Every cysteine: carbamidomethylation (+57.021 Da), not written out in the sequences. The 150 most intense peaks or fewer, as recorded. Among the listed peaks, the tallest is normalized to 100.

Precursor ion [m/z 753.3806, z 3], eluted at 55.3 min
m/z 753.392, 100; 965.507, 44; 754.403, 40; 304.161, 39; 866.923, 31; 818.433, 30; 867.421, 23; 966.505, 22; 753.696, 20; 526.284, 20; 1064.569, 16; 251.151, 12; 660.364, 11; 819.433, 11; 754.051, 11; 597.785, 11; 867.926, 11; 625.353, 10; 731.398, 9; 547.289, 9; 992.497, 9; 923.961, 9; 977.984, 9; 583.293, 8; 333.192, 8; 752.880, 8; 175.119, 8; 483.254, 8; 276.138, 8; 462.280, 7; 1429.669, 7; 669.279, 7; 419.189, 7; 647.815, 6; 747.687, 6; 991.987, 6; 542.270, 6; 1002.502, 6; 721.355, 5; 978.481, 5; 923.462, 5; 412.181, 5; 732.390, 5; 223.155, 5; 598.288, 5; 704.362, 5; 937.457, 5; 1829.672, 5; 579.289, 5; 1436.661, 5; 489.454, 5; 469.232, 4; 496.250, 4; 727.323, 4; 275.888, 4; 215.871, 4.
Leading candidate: M(+15.99)KHLPAQDEQVFSAIKDER
Probability correct: 0.99
Competing matches: -
Modifications: oxidation on M1
Calculated mass: 2257.1161 Da
Precursor mass error: +1.7 ppm
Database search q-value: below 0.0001
Protein match: Serine hydroxymethyltransferase (glyA, A0ABM5M243)
Protein's organism: Bacillus atrophaeus
Interpreted peaks:
y1: 175.12
internal-HL-CO: 223.16
internal-HL: 251.15
b2: 276.14
y2: 304.16
internal-PAQD: 412.18
y3: 419.19
b4-CH4SO: 462.28
b8^2: 469.23
y8^2: 483.25
b4: 526.28
y4: 547.29
b10^2: 597.79
b10^2 13C: 598.29
y5: 660.36
y6: 731.40
y7: 818.43
y7 13C: 819.43
y15^2: 866.92
y15^2 13C: 867.42
y15^2 13C2: 867.93
y16^2: 923.46
y16^2 13C: 923.96
b8: 937.46
y8: 965.51
y8 13C: 966.51
b17^2: 977.98
b17^2 13C: 978.48
y17^2: 991.99
y17^2 13C: 992.50
b9-CH4SO: 1002.50
y9: 1064.57

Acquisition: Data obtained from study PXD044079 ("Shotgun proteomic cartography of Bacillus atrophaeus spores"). Source species: Bacillus atrophaeus ATCC 9372. Conditions of this sample: strain: ATCC 9372; material: spores; extract: SDS-PAGE single band, trypsin digest. The proteins underwent trypsin digestion. Instrument used: Q Exactive HF.